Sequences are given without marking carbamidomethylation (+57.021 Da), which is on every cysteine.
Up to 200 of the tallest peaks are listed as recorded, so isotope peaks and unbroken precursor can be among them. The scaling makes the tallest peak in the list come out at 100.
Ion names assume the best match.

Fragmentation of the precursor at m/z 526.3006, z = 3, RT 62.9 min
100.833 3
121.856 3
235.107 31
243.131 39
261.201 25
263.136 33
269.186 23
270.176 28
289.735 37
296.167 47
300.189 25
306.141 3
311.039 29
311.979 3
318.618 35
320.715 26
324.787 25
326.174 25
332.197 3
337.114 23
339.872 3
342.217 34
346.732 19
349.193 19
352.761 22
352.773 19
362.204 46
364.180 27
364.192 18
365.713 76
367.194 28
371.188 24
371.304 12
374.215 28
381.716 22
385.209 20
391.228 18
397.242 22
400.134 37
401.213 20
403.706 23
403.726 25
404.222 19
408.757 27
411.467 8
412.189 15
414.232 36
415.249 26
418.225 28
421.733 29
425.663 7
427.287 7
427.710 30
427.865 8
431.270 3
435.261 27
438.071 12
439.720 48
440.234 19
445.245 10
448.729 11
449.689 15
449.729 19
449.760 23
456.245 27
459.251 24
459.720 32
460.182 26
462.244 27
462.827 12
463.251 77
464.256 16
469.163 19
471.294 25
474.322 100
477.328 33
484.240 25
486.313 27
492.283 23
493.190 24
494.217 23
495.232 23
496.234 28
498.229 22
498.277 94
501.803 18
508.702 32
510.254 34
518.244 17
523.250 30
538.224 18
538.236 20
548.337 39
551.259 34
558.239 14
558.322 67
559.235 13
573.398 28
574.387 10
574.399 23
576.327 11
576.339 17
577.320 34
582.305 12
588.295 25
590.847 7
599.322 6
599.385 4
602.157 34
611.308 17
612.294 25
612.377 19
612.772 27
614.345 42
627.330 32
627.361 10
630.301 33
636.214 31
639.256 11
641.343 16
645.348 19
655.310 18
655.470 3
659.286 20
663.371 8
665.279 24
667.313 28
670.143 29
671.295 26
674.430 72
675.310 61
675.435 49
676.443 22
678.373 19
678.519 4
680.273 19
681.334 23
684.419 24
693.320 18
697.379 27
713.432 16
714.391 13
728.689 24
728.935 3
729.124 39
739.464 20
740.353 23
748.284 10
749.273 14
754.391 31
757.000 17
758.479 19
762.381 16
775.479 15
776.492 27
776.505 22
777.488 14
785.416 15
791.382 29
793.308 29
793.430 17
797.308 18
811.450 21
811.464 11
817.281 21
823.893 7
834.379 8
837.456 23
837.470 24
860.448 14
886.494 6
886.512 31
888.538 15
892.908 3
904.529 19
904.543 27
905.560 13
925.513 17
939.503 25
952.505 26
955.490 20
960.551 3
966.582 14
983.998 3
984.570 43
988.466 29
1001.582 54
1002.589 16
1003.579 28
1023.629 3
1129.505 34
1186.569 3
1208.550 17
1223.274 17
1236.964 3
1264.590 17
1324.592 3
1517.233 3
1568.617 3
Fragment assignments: b2 263.136 | b3 362.204 | b4-H2O 445.245 | b4 463.251 | b4+i 464.256 | y4 474.322 | y9-H2O²⁺ 492.283 | a5 548.337 | b5-H2O 558.322 | y5 573.398 | b5 576.339 | y6 674.430 | y6+i 675.435 | y6+2i 676.443 | y7 775.479 | y8-H2O 886.512 | y8 904.543 | y9-NH3 984.570 | y9 1001.582 | y9+i 1002.589
Rank 1: VYVTLPETTVTLLK - fairly high
Elemental formula: C74H125N15O22 | Monoisotopic mass: 1575.9124 Da | Bonds covered: 9 of 13 | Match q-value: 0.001 | Measured neutral mass: 1575.880 Da

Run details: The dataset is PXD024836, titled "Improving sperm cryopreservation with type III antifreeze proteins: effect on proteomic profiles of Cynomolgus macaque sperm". Sample details: organism: Macaca fascicularis; material: sperm. Enzyme: trypsin. Tandem mass spectra were obtained on timsTOF Pro.